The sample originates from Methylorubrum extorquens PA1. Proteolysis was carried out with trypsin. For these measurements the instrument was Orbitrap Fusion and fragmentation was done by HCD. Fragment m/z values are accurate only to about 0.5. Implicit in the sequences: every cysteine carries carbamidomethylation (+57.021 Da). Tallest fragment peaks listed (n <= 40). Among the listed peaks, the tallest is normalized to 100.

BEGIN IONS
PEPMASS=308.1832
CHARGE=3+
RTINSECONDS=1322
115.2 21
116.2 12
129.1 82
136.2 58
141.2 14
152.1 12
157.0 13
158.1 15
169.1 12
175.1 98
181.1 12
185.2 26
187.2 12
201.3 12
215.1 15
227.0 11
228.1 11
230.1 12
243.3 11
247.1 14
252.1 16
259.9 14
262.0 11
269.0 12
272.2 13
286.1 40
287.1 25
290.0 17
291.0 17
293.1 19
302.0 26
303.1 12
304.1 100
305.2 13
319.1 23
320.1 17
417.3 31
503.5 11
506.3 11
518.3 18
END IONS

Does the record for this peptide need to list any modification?
No reportable modification.

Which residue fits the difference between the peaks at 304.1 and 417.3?
The two peaks differ by 113.2; this matches leucine or isoleucine (L/I), residue mass 113.1.

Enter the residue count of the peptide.
Its length is 7 residues.

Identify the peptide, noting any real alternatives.
LKYTIER [0.90]

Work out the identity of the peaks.
175.1 y1 | 304.1 y2 | 417.3 y3 | 518.3 y4 | 259.9 y4++ | 506.3 b4 | 136.2 Y immonium